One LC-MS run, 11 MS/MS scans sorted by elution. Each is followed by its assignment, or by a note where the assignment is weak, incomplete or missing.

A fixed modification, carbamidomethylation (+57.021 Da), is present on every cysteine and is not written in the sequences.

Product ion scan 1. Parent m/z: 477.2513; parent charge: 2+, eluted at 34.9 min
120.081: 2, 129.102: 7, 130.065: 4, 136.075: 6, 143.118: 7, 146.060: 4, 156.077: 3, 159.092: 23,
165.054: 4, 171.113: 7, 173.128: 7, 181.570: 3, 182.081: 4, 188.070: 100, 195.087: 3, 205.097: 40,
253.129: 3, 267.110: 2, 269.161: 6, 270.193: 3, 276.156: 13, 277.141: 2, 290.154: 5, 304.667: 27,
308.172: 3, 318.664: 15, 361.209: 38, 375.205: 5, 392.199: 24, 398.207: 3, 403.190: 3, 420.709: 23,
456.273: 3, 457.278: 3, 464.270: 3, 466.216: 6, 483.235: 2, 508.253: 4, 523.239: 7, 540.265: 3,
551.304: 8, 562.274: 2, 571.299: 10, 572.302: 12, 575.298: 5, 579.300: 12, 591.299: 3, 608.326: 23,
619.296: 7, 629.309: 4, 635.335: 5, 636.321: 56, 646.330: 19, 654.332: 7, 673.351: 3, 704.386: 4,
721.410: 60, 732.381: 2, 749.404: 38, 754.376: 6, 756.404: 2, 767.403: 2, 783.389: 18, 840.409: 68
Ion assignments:
840.409,y7
721.410,a7
636.321,b6
205.097,y1
749.404,b7
392.199,y6^2
159.092,immonium W
420.709,y7^2
608.326,a6
646.330,y5
783.389,y6
318.664,b6^2
579.300,b5
551.304,a5
619.296,b6-NH3
171.113,b2
143.118,a2
466.216,int GHRD
290.154,b5^2
375.205,y3
629.309,y5-NH3
464.270,b4
195.087,int GH
308.172,b3
562.274,b5-NH3
732.381,b7-NH3
Rank 1: IGHRDGIW, fairly high, 95%
Elemental formula: C43H64N14O11; Protein: WD repeat-containing protein 37 (WDR37, Q9Y2I8); Order taken from the database: none

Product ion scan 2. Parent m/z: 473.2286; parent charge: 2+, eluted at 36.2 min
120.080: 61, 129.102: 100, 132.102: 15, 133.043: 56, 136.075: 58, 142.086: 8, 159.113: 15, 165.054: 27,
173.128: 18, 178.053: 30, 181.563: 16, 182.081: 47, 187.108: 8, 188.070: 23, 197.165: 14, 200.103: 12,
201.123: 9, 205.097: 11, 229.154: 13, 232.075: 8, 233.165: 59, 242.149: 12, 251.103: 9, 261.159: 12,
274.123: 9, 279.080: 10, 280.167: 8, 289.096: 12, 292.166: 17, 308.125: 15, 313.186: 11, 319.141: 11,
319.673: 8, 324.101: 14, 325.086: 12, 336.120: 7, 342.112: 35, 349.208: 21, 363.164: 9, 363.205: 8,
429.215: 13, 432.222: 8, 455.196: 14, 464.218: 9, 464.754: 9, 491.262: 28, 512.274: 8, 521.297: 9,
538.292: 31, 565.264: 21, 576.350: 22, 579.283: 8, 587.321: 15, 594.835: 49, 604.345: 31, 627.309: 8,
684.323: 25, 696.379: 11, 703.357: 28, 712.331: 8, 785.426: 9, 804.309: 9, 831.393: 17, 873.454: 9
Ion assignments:
136.075,immonium Y
133.043,immonium C(cam)
182.081,y1
342.112,y2
604.345,b5
491.262,b4
576.350,a5
292.166,b2
587.321,b5-NH3
324.101,y2-H2O
455.196,y3
313.186,int AQI
363.164,int YAQ
363.205,b3
Rank 1: KYAQICY, fairly high, 95%
Elemental formula: C43H64N10O12S; Protein: Serine protease 23 (PRSS23, O95084); Order taken from the database: K1-Y2

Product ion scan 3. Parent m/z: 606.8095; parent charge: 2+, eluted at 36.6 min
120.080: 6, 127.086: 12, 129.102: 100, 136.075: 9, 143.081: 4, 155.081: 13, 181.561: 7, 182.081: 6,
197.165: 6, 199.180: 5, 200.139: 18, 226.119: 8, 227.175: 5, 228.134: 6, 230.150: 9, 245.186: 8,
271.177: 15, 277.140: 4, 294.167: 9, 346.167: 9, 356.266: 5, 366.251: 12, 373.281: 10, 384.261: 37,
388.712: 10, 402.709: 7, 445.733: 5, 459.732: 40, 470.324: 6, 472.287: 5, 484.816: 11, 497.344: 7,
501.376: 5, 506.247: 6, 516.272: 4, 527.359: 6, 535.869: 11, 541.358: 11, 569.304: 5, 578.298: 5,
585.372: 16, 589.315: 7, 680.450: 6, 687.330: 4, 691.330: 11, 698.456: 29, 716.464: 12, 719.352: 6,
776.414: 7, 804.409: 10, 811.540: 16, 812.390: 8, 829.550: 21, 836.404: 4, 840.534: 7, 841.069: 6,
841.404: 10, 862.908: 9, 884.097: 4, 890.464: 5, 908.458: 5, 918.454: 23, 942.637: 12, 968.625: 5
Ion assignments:
459.732,b8^2
918.454,b8
691.330,b6
804.409,b7
136.075,immonium Y
346.167,b6^2
294.167,b2
402.709,b7^2
776.414,a7
182.081,y1
506.247,b4
890.464,a8
516.272,b9^2
277.140,b2-NH3
Rank 1: HRPDQGINIY, fairly high, 95%
Elemental formula: C53H81N17O16; Order taken from the database: H1-R2, P3-D4, Q5-G6

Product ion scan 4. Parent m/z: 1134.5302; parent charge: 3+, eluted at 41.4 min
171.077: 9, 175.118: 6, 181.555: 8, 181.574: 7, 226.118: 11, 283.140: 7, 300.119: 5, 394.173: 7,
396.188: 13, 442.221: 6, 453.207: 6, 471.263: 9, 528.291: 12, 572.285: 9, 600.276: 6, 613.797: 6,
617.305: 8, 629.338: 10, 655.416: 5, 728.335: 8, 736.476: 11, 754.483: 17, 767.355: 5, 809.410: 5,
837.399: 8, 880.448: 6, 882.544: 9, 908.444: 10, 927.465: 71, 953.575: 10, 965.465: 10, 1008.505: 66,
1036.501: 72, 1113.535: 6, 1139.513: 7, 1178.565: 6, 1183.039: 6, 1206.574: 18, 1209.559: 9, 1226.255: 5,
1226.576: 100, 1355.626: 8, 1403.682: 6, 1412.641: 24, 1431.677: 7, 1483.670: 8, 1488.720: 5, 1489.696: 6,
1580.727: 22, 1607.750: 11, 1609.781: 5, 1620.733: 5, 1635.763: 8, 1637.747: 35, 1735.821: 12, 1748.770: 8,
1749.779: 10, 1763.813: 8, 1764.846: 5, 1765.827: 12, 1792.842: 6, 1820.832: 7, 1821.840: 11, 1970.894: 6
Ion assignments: no assignments
Rank 1: none found

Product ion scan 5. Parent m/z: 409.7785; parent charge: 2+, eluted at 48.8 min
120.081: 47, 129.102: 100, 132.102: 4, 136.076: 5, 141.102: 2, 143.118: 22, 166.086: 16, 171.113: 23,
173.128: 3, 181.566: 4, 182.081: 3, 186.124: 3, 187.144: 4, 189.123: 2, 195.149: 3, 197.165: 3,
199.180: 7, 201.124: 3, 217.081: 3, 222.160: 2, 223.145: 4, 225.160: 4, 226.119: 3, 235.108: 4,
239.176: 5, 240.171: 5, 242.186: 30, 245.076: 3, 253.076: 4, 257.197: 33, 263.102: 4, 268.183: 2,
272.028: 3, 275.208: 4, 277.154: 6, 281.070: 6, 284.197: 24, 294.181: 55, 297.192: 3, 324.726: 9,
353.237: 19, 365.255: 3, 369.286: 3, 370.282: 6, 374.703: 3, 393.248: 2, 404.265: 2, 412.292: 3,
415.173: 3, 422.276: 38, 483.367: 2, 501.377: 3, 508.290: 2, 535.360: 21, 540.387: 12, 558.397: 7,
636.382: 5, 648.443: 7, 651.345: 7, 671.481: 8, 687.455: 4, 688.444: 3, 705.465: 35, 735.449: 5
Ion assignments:
294.181,y2
120.081,immonium F
422.276,y3
705.465,y6
257.197,int KK
242.186,int IK
284.197,b3
171.113,b2
143.118,a2
535.360,y4
353.237,y6^2
166.086,y1
324.726,y5^2
648.443,y5
277.154,y2-NH3
370.282,int IKK
412.292,int GLIK
688.444,y6-NH3
483.367,int LIKK
404.265,y3-H2O
268.183,y4^2
Rank 1: LGLIKKF, fairly high, 95%
Elemental formula: C41H71N9O8; Protein: Cytoskeleton-associated protein 5 (CKAP5, Q14008); Order taken from the database: none

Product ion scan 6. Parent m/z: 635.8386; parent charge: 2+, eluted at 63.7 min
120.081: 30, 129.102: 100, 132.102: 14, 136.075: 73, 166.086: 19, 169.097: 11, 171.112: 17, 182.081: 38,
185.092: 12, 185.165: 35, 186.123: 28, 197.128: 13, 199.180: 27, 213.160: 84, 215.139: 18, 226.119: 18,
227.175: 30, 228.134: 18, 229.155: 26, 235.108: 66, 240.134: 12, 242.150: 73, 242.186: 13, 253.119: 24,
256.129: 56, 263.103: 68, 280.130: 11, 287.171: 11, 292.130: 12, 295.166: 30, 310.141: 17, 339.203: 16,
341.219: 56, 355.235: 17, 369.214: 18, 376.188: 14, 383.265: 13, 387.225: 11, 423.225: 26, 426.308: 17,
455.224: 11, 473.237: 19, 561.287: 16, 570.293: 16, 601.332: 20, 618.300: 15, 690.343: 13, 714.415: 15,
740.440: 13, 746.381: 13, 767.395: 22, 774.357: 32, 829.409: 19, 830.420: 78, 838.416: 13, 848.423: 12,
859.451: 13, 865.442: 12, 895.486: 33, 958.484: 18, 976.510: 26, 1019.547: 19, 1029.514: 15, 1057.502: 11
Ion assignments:
136.075,immonium Y
263.103,b2
235.108,a2
895.486,y8
774.357,b7-NH3
120.081,immonium F
295.166,y2
976.510,b9
767.395,y7
561.287,b10-H2O^2
570.293,b10^2
376.188,b3
132.102,y1
690.343,b6
848.423,b8
287.171,int TGK
Rank 1: DFLKGETGKYL, fairly high, 95%
Elemental formula: C59H91N13O18; Protein: Proto-oncogene tyrosine-protein kinase Src (SRC, P12931); Order taken from the database: D1-F2, G5-E6, T7-G8

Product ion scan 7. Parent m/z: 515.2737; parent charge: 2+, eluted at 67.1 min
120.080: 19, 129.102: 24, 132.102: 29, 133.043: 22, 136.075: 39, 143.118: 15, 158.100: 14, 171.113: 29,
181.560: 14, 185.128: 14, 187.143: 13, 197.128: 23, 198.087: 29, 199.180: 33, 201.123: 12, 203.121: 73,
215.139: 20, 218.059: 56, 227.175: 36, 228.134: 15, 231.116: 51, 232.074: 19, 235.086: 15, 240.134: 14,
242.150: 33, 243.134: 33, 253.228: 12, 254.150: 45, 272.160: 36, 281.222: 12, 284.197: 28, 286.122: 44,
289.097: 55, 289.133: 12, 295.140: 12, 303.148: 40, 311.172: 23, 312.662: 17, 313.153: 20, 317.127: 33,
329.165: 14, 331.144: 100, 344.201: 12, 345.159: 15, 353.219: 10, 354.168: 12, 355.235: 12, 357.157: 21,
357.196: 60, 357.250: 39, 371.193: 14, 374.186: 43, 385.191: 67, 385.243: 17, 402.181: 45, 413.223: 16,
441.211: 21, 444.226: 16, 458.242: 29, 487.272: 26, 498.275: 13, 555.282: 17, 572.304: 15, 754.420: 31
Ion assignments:
203.121,a2
231.116,b2
243.134,y2-NH3
242.150,y2-H2O
132.102,y1
458.242,b4
441.211,b4-NH3
555.282,y5-NH3
572.304,y5
371.193,y3-NH3
344.201,b3
Rank 1: MVLNPSQQL, medium, 70%; else none of these, very low, 30%

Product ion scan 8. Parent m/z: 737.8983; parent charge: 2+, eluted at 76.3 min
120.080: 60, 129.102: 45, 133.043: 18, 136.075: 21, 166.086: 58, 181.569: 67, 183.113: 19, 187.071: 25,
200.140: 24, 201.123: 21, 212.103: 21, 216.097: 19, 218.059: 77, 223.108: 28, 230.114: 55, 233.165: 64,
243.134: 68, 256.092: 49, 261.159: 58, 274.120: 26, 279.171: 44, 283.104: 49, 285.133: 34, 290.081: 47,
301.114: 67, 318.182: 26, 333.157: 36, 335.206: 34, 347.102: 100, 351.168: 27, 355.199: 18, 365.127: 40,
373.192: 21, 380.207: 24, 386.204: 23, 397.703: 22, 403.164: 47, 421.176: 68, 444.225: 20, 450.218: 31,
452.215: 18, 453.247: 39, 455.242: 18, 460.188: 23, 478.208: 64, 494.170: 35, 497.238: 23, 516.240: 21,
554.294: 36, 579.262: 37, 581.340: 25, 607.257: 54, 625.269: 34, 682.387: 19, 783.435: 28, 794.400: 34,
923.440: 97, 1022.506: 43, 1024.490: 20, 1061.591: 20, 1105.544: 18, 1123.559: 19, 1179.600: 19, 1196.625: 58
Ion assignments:
301.114,b3
120.080,immonium F
1196.625,b12
166.086,y1
261.159,y2-H2O
283.104,b3-H2O
279.171,y2
554.294,b11-H2O^2
187.071,b2
497.238,b5-H2O
1061.591,y10
1179.600,b12-NH3
Rank 1: EGNLTTKPINGAIF, fairly high, 90%
Elemental formula: C66H107N17O21; Protein: Pre-mRNA-processing-splicing factor 8 (PRPF8, Q6P2Q9); Order taken from the database: E1-G2, T5-A12
Likely interfering peptide: HFLGPNAGEVTQGF [z=2] - y2 223.108, b2 285.133, y3 351.168, y4 452.215, b4 455.242, b9 923.440, b10 1022.506, b11 1123.559

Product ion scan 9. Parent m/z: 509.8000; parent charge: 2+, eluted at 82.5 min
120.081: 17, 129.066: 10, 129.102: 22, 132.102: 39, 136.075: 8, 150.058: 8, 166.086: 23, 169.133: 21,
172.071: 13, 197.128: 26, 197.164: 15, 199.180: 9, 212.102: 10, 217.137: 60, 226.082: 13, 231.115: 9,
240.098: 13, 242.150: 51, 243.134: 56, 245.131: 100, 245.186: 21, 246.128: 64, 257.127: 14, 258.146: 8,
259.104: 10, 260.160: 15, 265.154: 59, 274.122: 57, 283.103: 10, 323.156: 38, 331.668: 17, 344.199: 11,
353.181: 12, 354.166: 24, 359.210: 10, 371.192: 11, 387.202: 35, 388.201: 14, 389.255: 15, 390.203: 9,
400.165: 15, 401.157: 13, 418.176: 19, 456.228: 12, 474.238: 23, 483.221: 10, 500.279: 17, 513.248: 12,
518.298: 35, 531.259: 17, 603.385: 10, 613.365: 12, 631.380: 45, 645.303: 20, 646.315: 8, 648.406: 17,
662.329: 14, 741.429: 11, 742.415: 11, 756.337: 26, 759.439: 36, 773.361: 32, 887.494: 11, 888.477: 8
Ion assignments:
243.134,y2-NH3
242.150,y2-H2O
631.380,b5
132.102,y1
759.439,b6
518.298,b4
120.081,immonium F
260.160,y2
389.255,b3
613.365,b5-H2O
887.494,b7
742.415,b6-NH3
371.192,y3-NH3
741.429,b6-H2O
603.385,a5
390.203,int FLE
Rank 1: KFLELQQL, fairly high, 95%
Elemental formula: C48H79N11O13; Protein: Disks large-associated protein 3 (DLGAP3, O95886); Order taken from the database: K1-L3

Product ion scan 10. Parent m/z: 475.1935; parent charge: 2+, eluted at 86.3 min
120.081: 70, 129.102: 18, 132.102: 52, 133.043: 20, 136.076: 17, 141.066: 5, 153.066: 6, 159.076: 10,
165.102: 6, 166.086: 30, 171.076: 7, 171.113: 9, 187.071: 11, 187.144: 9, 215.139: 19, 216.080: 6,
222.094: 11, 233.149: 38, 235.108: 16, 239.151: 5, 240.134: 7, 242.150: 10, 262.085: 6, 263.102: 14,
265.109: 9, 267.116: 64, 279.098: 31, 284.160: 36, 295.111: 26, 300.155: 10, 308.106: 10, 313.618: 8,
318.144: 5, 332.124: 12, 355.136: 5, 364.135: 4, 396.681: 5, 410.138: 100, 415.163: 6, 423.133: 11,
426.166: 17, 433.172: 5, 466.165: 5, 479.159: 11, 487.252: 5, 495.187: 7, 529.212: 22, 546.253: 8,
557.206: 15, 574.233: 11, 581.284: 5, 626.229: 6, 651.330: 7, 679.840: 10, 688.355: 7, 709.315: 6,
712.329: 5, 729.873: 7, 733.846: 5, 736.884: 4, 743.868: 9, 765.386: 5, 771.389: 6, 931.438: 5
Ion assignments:
410.138,b3
120.081,immonium F
267.116,a2
132.102,y1
233.149,y2
279.098,int YD
295.111,b2
529.212,a4
133.043,immonium C(cam)
215.139,y2-H2O
426.166,int YDF
136.076,immonium Y
235.108,int DF-CO
557.206,b4
263.102,int DF
423.133,int DFC
308.106,int FC
262.085,int CT
Rank 1: MYDFCTL, fairly high, 85%; else none of these, very low, 15%
Elemental formula: C42H60N8O13S2; Protein: Transmembrane protein 106B (TMEM106B, Q9NUM4); Order taken from the database: M1-Y2

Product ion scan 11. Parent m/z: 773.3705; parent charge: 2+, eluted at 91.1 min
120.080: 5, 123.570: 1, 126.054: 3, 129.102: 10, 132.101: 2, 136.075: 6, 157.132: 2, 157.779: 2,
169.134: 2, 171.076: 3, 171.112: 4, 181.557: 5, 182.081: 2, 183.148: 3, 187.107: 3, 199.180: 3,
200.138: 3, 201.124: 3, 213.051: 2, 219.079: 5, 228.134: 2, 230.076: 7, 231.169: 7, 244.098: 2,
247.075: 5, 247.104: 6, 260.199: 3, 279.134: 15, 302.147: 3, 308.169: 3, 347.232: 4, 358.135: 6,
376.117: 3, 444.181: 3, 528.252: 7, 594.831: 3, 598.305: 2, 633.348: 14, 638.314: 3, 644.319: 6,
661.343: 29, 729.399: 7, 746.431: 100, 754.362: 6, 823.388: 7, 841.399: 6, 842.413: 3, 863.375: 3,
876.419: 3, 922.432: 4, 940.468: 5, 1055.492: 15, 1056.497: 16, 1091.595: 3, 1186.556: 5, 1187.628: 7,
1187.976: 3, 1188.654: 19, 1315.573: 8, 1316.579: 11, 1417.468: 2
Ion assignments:
1056.497,b11 M+1
1055.492,b11
1316.579,b13 M+1
1315.573,b13
231.169,y2
528.252,b11^2
823.388,b9-H2O
754.362,b8
841.399,b9
120.080,immonium F
940.468,b10
171.112,b2
308.169,b3
132.101,y1
Rank 1: VAHANGGFSVDMEVL, high, 98%
Elemental formula: C67H104N18O22S; Protein: Synapsin-1 (SYN1, P17600); Order taken from the database: V1-A2, A4-F8, M12-E13

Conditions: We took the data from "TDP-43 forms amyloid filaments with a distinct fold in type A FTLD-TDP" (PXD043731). This sample is of Homo sapiens origin. Sarkosyl-insoluble, pronase-treated TDP-43 filaments dissolved in HFIP, reduced, alkylated, chymotrypsin-digested, STAGE-tip fractionated; nanoLC C18 (HSS T3) on Orbitrap Eclipse, DDA HCD MS2. The proteins were cleaved with chymotrypsin. Fragment spectra were generated by HCD and measured on Orbitrap Eclipse.